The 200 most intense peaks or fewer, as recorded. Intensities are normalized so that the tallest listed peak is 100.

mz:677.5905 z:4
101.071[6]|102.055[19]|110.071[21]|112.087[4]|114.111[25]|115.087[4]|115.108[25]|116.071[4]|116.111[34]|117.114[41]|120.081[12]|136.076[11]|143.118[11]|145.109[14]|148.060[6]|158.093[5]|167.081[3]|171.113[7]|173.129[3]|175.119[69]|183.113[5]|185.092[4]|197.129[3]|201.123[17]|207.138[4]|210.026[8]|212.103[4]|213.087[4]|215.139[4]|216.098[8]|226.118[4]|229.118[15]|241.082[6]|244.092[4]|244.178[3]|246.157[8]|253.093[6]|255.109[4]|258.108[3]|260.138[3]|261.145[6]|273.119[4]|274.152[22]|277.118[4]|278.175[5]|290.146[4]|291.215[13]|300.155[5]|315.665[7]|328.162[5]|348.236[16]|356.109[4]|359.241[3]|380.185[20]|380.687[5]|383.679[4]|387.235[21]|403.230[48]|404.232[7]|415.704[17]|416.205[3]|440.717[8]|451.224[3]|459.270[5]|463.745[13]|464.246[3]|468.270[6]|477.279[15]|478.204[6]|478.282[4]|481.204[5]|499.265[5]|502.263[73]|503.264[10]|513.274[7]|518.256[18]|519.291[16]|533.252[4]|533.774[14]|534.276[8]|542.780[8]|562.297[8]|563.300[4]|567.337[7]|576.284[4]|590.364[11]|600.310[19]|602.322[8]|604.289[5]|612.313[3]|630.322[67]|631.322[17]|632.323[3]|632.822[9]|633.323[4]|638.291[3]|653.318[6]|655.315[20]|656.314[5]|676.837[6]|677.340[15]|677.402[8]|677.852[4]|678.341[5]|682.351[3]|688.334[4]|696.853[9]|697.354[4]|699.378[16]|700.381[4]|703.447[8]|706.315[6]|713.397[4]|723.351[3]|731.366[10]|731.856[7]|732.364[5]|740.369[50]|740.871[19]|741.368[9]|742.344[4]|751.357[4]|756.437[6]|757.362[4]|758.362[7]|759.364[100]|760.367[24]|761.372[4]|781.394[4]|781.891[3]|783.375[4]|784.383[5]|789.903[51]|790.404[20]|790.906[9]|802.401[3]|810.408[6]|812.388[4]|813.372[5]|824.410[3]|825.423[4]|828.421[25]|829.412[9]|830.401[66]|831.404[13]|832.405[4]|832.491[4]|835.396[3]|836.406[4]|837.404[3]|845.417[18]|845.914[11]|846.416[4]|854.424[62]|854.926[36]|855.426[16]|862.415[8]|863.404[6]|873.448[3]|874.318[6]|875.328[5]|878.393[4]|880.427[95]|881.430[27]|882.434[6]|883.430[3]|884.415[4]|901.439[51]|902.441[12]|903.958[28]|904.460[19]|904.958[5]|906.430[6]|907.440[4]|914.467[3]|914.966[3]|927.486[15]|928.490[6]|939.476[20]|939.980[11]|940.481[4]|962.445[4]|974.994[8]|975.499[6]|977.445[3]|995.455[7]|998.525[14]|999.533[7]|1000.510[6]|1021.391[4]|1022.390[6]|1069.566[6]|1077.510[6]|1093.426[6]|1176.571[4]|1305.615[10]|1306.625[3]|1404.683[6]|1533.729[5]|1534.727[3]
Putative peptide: [+144.1021]-EIDQEAAVEVSQLRDPQHDLDR (99%)
Molecular formula: C110[13C]3H183N34[15N]O42
Monoisotopic mass: 2706.3331 Da
Share of listed intensity explained: 72%
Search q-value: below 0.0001
Protein: Cytochrome b-c1 complex subunit Rieske, mitochondrial (Uqcrfs1, Q9CR68)
Position in protein: 183-204
Order taken from the database: none
Assignments: 101.071 [imm. Q]; 102.055 [imm. E]; 110.071 [imm. H]; 112.087 [imm. R-NH3]; 114.111 [tag reporter]; 115.108 [tag reporter]; 116.111 [tag reporter]; 117.114 [tag reporter]; 143.118 [internal AV-CO]; 145.109 [whole tag]; 158.093 [y1-NH3]; 171.113 [internal AV]; 175.119 [y1]; 185.092 [internal DP-CO]; 201.123 [internal ID-CO]; 213.087 [internal DP]; 216.098 [internal SQ]; 226.118 [internal PQ]; 229.118 [internal ID]; 244.092 [internal DQ]; 246.157 [a1]; 253.093 [internal HD]; 258.108 [internal QE]; 273.119 [y2-NH3]; 274.152 [b1]; 290.146 [y2]; 300.155 [internal AVE]; 328.162 [y5^2+]; 359.241 [a2]; 383.679 [y6-NH3^2+]; 387.235 [b2]; 403.230 [y3]; 404.232 [y3 isotope]; 440.717 [y7^2+]; 478.204 [internal DPQH]; 481.204 [internal HDLD]; 502.263 [b3]; 503.264 [b3 isotope]; 513.274 [internal QLRD]; 518.256 [y4]; 576.284 [y9^2+]; 612.313 [b4-H2O]; 630.322 [b4]; 631.322 [b4 isotope]; 632.323 [b4 2nd isotope]; 632.822 [y10^2+]; 633.323 [y10^2+ isotope]; 638.291 [y5-NH3]; 655.315 [y5]; 656.314 [y5 isotope]; 688.334 [y11-NH3^2+]; 696.853 [y11^2+]; 697.354 [y11^2+ isotope]; 706.315 [internal PQHDLD]; 731.366 [y12-H2O^2+]; 731.856 [y12-NH3^2+]; 732.364 [y12-NH3^2+ isotope]; 740.369 [y12^2+]; 740.871 [y12^2+ isotope]; 741.368 [y12^2+ 2nd isotope]; 742.344 [b5-NH3]; 759.364 [b5]; 760.367 [b5 isotope]; 761.372 [b5 2nd isotope]; 781.394 [y13-NH3^2+]; 781.891 [y13-NH3^2+ isotope]; 783.375 [y6]; 789.903 [y13^2+]; 790.404 [y13^2+ isotope]; 790.906 [y13^2+ 2nd isotope]; 802.401 [a6]; 812.388 [b6-H2O]; 813.372 [b6-NH3]; 830.401 [b6]; 831.404 [b6 isotope]; 832.405 [b6 2nd isotope]; 845.417 [y14-H2O^2+]; 845.914 [y14-H2O^2+ isotope]; 846.416 [y14-H2O^2+ 2nd isotope]; 854.424 [y14^2+]; 854.926 [y14^2+ isotope]; 855.426 [y14^2+ 2nd isotope]; 862.415 [y7-H2O]; 863.404 [y7-NH3]; 873.448 [a7]; 880.427 [y7]; 881.430 [y7 isotope]; 882.434 [y7 2nd isotope]; 883.430 [y7 3rd isotope]; 884.415 [b7-NH3]; 901.439 [b7]; 902.441 [b7 isotope]; 903.958 [y15^2+]; 904.460 [y15^2+ isotope]; 904.958 [y15^2+ 2nd isotope]; 914.467 [b15^2+]; 914.966 [b15^2+ isotope]; 939.476 [y16^2+]; 939.980 [y16^2+ isotope]; 940.481 [y16^2+ 2nd isotope]; 974.994 [y17^2+]; 975.499 [y17^2+ isotope]; 977.445 [y8-H2O]; 995.455 [y8]; 1000.510 [b8]

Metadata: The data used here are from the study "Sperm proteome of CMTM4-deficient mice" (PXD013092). Origin (species): Mus musculus. Sample conditions: material: sperm; itraq mix: Cmtm4 knockout and wild type. The digesting enzyme was trypsin. The mass spectrometer was Q Exactive.